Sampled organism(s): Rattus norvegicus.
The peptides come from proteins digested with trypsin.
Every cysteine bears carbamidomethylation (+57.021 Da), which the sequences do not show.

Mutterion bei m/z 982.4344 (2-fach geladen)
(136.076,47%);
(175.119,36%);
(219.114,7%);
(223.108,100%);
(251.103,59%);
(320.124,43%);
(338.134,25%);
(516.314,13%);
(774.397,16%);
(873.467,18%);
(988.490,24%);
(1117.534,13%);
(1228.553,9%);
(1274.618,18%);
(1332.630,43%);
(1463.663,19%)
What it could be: {"SYSYMSQEDVQ[+0.9840]ELLDR": 0.95}
Elemental formula: C83H126N20O33S | Calculated mass: 1962.8517 Da | Error: +1.3 ppm | Share of listed intensity explained: 93% | Bond coverage: 10 of 15 | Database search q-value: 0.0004 | Stretches of unproven order: S1-Y2, S6-Q7, Q11-E12, L13-D15
Fragment assignments:
- 136.076: imm Y
- 175.119: y1
- 223.108: a2
- 251.103: b2
- 320.124: b3-H2O
- 338.134: b3
- 516.314: y4
- 774.397: y6
- 873.467: y7
- 988.490: y8
- 1117.534: y9
- 1332.630: y11
- 1463.663: y12